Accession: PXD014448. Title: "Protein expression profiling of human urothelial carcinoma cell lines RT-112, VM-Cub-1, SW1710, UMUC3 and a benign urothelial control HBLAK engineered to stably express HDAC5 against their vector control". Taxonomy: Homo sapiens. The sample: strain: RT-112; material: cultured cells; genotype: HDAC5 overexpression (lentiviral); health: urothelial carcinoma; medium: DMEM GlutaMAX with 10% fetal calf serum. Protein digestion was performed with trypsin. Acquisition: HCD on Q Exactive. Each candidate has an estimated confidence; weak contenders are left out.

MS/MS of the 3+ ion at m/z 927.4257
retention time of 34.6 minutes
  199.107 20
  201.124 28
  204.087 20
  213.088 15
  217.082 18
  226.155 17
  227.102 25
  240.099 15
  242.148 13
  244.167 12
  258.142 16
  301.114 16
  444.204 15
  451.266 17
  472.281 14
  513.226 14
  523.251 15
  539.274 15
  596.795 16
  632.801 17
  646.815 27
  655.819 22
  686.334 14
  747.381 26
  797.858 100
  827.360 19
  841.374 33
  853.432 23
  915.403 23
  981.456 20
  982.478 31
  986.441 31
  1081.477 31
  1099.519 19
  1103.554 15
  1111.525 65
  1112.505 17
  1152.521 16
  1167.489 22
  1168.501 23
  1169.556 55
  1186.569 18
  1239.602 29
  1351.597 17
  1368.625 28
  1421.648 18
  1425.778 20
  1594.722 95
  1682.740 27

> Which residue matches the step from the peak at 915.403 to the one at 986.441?
Gap: 71.038 | Match: alanine (A) | Residue mass: 71.037

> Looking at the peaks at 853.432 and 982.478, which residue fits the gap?
The two peaks differ by 129.046; this matches glutamate (E), residue mass 129.043.

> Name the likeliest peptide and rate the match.
1) KAEDIENDALSPEEQEEC(+57.02)KNYLR, 99%

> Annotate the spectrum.
199.11 = int PE-CO | 201.12 = int LS | 227.10 = int PE | 301.11 = int NDA | 444.20 = b4 | 451.27 = y3 | 539.27 = b5-H2O | 686.33 = b6 | 797.86 = y12^2+ | 841.37 = y13^2+ | 853.43 = y6 | 915.40 = b8 | 982.48 = y7 | 986.44 = b9 | 1099.52 = b10 | 1111.53 = y8 | 1112.51 = y18^2+ | 1186.57 = b11 | 1239.60 = y9 | 1351.60 = y10-NH3 | 1368.63 = y10 | 1594.72 = y12

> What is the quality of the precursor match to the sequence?
The mass error is -1.9 ppm, as the calculated m/z is 927.4275.